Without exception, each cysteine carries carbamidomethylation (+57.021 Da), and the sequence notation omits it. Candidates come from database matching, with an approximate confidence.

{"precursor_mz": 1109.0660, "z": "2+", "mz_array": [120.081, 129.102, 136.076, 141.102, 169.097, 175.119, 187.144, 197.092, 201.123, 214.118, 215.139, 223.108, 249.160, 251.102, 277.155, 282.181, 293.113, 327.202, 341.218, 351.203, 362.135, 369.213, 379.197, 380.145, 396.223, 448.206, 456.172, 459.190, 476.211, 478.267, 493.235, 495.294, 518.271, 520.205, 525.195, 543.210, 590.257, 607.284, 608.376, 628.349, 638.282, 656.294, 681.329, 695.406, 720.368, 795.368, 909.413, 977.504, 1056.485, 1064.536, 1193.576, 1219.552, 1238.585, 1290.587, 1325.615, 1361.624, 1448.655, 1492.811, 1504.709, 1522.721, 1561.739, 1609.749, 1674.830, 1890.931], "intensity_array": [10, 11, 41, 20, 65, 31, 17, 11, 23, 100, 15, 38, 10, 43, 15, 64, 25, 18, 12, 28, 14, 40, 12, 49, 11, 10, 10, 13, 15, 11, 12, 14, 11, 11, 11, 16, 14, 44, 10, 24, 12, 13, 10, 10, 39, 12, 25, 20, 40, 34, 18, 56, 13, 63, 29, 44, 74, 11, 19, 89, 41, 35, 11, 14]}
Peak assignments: y1-H2O = 129.102, b2-NH3 = 197.092, b2 = 214.118, int LPA = 282.181, b3 = 327.202, int IIN = 341.218, int TME = 362.135, int PALS = 369.213, int NLPA = 396.223, int PTME = 459.190, y3-NH3 = 476.211, b5-NH3 = 478.267, b5 = 495.294, y4-NH3 = 590.257, y4 = 607.284, b6 = 608.376, b7 = 695.406, y5 = 720.368, y8 = 977.504, y9 = 1064.536, y10 = 1193.576, y13-H2O = 1504.709, y13 = 1522.721, y14 = 1609.749, y17 = 1890.931
Suggested sequence: VNLPALSPTMESGSIINW(diox)QK - 0.90
Modifications: dioxidation on W18
Chemical formula: C97H157N25O32S
Cleavages seen: 10 of 19
Observed mass: 2216.117 Da

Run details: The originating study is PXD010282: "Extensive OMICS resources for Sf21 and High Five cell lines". Species listed for the study: Spodoptera frugiperda and Trichoplusia ni. Sample conditions: strain: Sf21; material: cells; extract: tryptic peptides, high pH reversed-phase prefractionated; method: MaxQuant Andromeda peak list, HCD FTMS. The digest was prepared with trypsin. Peaks come from MaxQuant's processed lists, in which most multiply charged fragments are given as 1+.